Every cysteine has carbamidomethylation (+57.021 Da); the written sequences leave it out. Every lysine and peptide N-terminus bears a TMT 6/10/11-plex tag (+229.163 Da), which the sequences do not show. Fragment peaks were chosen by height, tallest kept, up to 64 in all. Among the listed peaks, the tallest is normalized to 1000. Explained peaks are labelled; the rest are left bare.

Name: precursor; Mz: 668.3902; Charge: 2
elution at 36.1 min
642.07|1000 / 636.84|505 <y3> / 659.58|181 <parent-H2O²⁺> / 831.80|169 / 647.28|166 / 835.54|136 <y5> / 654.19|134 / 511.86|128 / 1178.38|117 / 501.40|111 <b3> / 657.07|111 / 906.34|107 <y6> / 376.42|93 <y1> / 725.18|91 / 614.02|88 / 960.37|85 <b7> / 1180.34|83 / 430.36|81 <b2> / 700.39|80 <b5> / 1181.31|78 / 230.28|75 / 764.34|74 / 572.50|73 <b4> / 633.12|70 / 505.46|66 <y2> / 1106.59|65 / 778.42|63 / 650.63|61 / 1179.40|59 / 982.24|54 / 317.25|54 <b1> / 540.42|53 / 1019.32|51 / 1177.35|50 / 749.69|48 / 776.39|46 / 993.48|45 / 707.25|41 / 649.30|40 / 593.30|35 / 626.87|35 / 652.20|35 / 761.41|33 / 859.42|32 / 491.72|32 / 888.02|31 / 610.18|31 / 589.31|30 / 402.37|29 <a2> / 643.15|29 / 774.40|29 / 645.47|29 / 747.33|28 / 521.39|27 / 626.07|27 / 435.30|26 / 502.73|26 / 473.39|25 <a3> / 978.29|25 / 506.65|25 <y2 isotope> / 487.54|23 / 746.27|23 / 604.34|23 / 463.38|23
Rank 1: SLAAQMEK, probability 99%
Formula: C52[13C]8H104N12[15N]2O17S; Error: +1.9 ppm; Intensity explained: 31%; Bonds covered: 7 of 7; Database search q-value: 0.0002; From protein: CWF19-like protein 2 (CWF19L2, Q2TBE0); Position in protein: 667-674; Taxon: Homo sapiens

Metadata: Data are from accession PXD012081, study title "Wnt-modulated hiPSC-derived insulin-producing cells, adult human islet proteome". The specimen is from Homo sapiens. The sample: run type: fraction series; material: hiPSC-derived pancreatic endocrine cells and adult pancreatic islets (mixed in TMT pool); extract: basic pH reversed-phase peptide fraction. The proteins had been digested by trypsin. Spectra from Orbitrap Fusion, fragmentation method CID. MS2 resolution: low (0.5 m/z tolerance).